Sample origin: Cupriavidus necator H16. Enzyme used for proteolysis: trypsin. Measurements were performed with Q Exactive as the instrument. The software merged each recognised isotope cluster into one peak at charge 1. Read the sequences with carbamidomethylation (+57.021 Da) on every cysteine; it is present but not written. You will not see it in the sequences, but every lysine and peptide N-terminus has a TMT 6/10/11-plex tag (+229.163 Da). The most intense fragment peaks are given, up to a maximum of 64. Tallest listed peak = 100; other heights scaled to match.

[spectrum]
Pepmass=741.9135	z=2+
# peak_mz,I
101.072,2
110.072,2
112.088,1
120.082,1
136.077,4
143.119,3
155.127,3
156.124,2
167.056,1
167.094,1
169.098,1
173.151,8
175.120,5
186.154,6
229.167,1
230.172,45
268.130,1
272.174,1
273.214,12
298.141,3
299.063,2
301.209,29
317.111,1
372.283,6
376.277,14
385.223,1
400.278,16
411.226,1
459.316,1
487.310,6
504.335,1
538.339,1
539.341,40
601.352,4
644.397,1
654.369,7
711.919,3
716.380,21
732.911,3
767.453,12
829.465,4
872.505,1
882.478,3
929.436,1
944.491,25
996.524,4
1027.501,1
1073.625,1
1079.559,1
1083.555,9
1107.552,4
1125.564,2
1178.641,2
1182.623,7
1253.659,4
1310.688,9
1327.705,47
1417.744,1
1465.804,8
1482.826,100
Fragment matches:
- y1 +K, 376.277
- y2 +Y, 539.341
- y3 +D, 654.369
- y4 +L, 767.453
- y5 +D, 882.478
- y6 +N, 996.524
- y7 +S, 1083.555
- y8 +V, 1182.623
- b1 +A, 301.209
- b2 +V, 400.278
- b3 +S, 487.310
- b4 +N, 601.352
- b5 +D, 716.380
- b6 +L, 829.465
- b7 +D, 944.491
- b8 +Y, 1107.552
- a1, 273.214
- a2, 372.283
- a3, 459.316
- a8, 1079.559
- precursor-H2O 2+, 732.911
- precursor, 1482.826
- int SND, 317.111
- imm. Y, 136.077
- intact tag, 230.172
Sequence: AVSNDLDYK (0.99)
Modified residues: only the fixed ones; Monoisotopic mass: 1481.8132 Da; Precursor error: -0.5 ppm; Matched intensity: 74%; Bond coverage: 8 of 8; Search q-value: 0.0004; Stretches of unproven order: none